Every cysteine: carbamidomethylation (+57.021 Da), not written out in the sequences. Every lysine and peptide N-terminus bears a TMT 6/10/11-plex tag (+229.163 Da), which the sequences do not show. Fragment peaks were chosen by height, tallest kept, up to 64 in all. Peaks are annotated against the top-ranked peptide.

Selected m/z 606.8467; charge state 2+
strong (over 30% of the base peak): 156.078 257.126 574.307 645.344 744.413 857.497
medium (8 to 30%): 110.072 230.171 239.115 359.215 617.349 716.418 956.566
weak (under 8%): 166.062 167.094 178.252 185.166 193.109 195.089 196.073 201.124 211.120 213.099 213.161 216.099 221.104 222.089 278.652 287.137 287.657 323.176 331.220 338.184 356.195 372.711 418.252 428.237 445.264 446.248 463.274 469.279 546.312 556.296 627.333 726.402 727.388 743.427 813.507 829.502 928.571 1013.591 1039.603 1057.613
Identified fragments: 645.344 b4 | 744.413 b5 | 156.078 y1 | 857.497 b6 | 574.307 b3 | 257.126 y2 | 110.072 imm. H | 239.115 y2-H2O | 716.418 a5 | 617.349 a4 | 956.566 b7 | 359.215 b1 | 230.171 tag ion | 446.248 b2 | 546.312 a3 | 829.502 a6 | 331.220 a1 | 356.195 y3 | 1057.613 b8 | 556.296 b3-H2O | 1039.603 b8-H2O | 928.571 a7 | 185.166 internal VL-CO | 418.252 a2 | 213.161 internal VL | 201.124 internal VT | 287.137 internal SQA | 469.279 y4 | 216.099 internal SQ | 338.184 y3-H2O | 428.237 b2-H2O | 727.388 b5-NH3 | 627.333 b4-H2O | 726.402 b5-H2O
Top candidate: ESQAVLVTH
Probability: 0.99
Modified residues: only the fixed ones
Calculated monoisotopic mass: 1211.6713 Da
Precursor error: +6.2 ppm
Cleavages seen: 8 of 8
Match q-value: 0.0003
From protein: Flagellar hook-associated protein 1 (flgK, B8FTW0)
Organism: Desulfitobacterium hafniense
Residues the ladder does not order: none

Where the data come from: Derived from Desulfitobacterium hafniense DCB-2. The sample: strain: DCB-2; material: cells; extract: OFF-Gel peptide fraction; fraction: 05. Enzyme: trypsin. Mass spectrometer: Orbitrap Fusion Lumos. Fragmentation method: HCD.